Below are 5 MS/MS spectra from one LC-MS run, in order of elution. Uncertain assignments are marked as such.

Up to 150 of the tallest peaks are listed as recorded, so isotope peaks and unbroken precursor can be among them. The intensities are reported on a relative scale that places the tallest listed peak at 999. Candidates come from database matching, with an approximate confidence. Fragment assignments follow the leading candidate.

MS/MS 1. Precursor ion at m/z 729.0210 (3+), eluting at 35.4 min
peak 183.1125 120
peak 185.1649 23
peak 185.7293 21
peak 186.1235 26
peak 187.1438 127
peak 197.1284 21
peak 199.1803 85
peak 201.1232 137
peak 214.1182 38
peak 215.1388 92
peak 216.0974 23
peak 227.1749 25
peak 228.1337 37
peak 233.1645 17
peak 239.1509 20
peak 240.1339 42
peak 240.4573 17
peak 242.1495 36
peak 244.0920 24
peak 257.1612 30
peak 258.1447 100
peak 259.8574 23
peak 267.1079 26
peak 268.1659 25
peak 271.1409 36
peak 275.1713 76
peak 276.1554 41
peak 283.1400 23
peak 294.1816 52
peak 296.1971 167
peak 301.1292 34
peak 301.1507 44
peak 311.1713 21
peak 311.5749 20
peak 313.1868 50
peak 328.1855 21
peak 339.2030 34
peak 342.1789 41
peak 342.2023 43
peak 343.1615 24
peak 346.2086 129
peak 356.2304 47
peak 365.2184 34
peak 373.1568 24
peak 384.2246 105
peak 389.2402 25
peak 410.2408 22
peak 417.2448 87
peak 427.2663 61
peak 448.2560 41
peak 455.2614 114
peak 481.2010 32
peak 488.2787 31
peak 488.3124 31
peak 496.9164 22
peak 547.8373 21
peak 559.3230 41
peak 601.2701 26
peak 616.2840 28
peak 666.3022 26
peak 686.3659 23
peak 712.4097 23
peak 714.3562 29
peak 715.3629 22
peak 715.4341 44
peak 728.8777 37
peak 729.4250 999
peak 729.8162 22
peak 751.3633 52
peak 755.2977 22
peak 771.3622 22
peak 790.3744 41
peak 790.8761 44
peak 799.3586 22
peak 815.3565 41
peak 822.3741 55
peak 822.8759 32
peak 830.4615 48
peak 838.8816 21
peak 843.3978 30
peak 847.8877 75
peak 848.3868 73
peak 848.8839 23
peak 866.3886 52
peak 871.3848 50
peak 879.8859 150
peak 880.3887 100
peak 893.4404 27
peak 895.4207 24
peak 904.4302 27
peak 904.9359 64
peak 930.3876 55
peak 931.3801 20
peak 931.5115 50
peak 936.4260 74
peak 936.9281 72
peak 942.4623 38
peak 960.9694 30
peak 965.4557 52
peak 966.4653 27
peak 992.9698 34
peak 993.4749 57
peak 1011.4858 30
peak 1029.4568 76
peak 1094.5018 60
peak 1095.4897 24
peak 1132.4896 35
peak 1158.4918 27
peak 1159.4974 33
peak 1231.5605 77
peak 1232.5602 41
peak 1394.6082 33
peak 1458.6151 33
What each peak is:
ion	m/z
b3-18	296.1971
y15^2	879.8859
b2	201.1232
y3^2	183.1125
y15^2 13C	880.3887
y11-64	1231.5605
y9	1029.4568
y15-64^2	847.8877
y16^2	936.4260
y15-64^2 13C	848.3868
y16^2 13C	936.9281
y10-64	1094.5018
y17^2 13C	993.4749
y14^2	822.3741
y8	930.3876
y8-64	866.3886
y9-64	965.4557
y2	294.1816
y7-64	751.3633
internal DGK	301.1507
y14-64^2 13C	790.8761
internal LID	342.2023
y14-64^2	790.3744
y11-64 13C	1232.5602
y7	815.3565
y4-64	448.2560
y3	365.2184
y17^2	992.9698
y12	1458.6151
y10 13C	1159.4974
internal HEVD	481.2010
y14^2 13C	822.8759
y17-64^2	960.9694
y10	1158.4918
y9-64 13C	966.4653
y16-64^2	904.4302
y15-64^2 13C2	848.8839
Peptide call: VTLIDGKYHEVDSSEM[+15.9949]AFK
Reliability: firm, 99%
Source protein: Elongation factor G (fusA-1, Q8KAG9); Residues the ladder does not order: V1-T2, G6-K7, Y8-H9, S13-M16, F18-K19

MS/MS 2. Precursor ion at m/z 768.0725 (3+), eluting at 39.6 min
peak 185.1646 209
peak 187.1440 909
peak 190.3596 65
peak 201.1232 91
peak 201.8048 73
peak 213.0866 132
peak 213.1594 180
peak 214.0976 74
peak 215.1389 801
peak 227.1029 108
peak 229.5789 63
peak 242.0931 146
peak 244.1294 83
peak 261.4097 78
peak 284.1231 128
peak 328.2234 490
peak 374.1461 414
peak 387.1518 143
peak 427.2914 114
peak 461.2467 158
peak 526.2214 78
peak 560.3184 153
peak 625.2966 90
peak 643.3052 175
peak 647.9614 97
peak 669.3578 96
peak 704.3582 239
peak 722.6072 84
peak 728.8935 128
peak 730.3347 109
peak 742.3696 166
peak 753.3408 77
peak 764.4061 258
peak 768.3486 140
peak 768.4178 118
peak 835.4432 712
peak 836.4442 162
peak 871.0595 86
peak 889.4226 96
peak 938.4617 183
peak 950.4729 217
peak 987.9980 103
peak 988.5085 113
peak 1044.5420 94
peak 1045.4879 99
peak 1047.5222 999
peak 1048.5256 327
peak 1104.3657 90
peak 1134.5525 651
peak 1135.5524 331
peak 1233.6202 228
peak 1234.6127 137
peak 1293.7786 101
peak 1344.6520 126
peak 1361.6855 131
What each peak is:
ion	m/z
y10	1047.5222
a2	187.1440
b2	215.1389
y8	835.4432
y11	1134.5525
b3	328.2234
y11 13C	1135.5524
y10 13C	1048.5256
y7	764.4061
y12	1233.6202
y9	950.4729
internal LV-28	185.1646
y18^2	938.4617
internal LV	213.1594
y8 13C	836.4442
y4	461.2467
y5	560.3184
internal VGDD	387.1518
internal PD	213.0866
y13	1361.6855
internal PDA	284.1231
y13-17	1344.6520
b4	427.2914
y19^2 13C	988.5085
y19^2	987.9980
y20^2	1044.5420
internal DK	244.1294
Peptide call: TILVVGDDKQVSPDAGFVSAQR
Reliability: firm, 99%
Source protein: DNA helicase, putative (CT1622, Q8KC08); Residues the ladder does not order: T1-I2, V5-K9, G16-F17, S19-R22

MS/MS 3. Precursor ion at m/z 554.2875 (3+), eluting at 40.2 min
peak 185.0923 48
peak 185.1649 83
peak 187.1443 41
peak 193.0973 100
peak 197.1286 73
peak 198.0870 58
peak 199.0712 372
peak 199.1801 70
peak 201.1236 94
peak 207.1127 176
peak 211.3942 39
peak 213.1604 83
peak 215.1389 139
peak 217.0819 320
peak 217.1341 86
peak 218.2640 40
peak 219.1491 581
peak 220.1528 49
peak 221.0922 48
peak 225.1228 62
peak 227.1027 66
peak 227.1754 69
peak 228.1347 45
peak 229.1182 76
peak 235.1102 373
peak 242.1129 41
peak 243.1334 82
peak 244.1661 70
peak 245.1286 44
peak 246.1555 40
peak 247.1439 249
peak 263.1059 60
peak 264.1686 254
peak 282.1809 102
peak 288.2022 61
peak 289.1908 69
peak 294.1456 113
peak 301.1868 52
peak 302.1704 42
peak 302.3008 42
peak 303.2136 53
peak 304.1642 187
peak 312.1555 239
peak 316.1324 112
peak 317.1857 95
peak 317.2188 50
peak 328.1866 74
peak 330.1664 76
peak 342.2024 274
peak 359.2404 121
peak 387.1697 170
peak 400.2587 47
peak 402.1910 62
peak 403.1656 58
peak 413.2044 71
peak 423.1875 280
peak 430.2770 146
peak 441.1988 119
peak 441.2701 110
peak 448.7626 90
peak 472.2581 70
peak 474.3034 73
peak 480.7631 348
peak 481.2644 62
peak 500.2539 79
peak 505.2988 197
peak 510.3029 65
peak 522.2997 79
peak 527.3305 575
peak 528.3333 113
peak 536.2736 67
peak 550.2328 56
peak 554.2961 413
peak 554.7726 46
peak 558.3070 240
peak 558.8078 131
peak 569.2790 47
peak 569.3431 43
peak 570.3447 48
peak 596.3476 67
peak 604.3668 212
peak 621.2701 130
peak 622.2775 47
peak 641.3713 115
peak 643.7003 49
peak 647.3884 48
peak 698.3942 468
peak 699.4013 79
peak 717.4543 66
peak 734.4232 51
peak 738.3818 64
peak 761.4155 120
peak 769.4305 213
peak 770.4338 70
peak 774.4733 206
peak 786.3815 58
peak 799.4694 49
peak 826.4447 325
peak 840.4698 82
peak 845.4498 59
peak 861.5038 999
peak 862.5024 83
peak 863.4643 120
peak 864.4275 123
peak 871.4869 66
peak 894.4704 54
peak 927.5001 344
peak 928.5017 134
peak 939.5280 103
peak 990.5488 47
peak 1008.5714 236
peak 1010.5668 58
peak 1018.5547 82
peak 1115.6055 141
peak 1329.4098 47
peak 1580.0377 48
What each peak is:
ion	m/z
y5	527.3305
y7	698.3942
b2	235.1102
y10	927.5001
y5^2	264.1686
y8	769.4305
a3	304.1642
a2	207.1127
internal PAM[+15.9949]A	387.1697
y4	430.2770
y10 13C	928.5017
b6	621.2701
y3	359.2404
y6	641.3713
y5 13C	528.3333
internal PAM[+15.9949]	316.1324
internal PAL	282.1809
y9	840.4698
y7 13C	699.4013
internal PAM[+15.9949]AI	500.2539
y8 13C	770.4338
y5-17	510.3029
internal SPAM[+15.9949]	403.1656
b5	550.2328
b6 13C	622.2775
y2	246.1555
Peptide call: FSPAM[+15.9949]AISAAGNPALAR
Reliability: firm, 99%
Source protein: beta-N-acetylhexosaminidase (nagA, Q8KAN2); Residues the ladder does not order: F1-S2, P3-M5, A16-R17

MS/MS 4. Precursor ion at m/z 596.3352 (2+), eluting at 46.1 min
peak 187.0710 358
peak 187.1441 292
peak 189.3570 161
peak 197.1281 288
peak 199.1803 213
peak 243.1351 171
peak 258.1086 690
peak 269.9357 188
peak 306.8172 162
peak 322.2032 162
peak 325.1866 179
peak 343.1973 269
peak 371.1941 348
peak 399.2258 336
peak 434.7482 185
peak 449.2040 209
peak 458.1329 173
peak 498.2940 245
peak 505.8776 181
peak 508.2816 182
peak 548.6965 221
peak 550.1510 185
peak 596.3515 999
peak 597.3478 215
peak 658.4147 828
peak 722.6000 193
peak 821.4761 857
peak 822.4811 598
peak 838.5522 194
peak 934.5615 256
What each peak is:
ion	m/z
y7	821.4761
y6	658.4147
b3	258.1086
y7 13C	822.4811
b4	371.1941
internal GLDI	399.2258
a4	343.1973
y8	934.5615
internal YGLD	449.2040
Peptide call: AGELYGLDILK
Reliability: good, 90%
Source protein: Prephenate dehydratase (pheA, Q8KBW6); Residues the ladder does not order: A1-E3, G6-K11

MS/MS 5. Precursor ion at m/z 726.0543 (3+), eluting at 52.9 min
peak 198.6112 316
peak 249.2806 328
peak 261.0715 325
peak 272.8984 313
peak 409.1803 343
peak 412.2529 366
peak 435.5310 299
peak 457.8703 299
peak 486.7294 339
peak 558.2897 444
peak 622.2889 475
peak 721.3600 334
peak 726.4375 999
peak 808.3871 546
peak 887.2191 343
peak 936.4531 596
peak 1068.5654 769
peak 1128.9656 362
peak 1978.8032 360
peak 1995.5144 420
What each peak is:
ion	m/z
y11-64	1068.5654
y9	936.4531
y8	808.3871
y6	622.2889
y6-64	558.2897
y7	721.3600
Peptide call: VWQAFSVLLPVQSVGVM[+15.9949]GDK
Reliability: tentative, 60%
Next best: anything else, tentative, 40%

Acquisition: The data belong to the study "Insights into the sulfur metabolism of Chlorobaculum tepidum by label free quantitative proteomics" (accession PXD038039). The sample material stems from Chlorobaculum tepidum TLS. The sample was digested using trypsin. Fragment ions were generated by HCD.